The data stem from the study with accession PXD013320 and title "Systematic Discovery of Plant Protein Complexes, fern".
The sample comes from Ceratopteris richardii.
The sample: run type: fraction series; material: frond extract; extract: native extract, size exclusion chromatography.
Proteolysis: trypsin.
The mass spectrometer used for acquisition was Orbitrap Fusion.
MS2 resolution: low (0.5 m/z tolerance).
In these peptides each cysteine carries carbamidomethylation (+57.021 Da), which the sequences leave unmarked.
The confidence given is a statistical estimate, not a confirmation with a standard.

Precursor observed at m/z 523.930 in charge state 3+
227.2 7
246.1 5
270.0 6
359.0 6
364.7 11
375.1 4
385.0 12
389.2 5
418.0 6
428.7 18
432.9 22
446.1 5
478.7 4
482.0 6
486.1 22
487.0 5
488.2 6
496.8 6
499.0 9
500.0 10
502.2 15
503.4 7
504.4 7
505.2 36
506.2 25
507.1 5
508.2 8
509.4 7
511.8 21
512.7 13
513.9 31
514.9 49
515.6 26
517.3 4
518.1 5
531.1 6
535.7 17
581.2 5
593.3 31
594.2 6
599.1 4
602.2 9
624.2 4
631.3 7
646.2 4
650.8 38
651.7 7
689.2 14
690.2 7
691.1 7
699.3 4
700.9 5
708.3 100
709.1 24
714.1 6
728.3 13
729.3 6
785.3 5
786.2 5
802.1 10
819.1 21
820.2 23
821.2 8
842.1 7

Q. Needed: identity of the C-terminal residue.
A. Arginine, symbol R.

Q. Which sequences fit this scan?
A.
1. GPDDDVDKPEITLR 0.99

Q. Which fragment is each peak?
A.
389.2  y3
502.2  y4
631.3  y5
728.3  y6
364.7  y6²⁺
428.7  y7²⁺
486.1  y8²⁺
535.7  y9²⁺
593.3  y10²⁺
650.8  y11²⁺
708.3  y12²⁺
505.2  y13³⁺
270.0  b3
385.0  b4
500.0  b5
599.1  b6
714.1  b7
842.1  b8
503.4  y4 iso1
729.3  y6 iso1

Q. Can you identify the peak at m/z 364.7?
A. The ion at m/z 364.7 is y6²⁺, corresponding to the last 6 residues (PEITLR), charge 2+.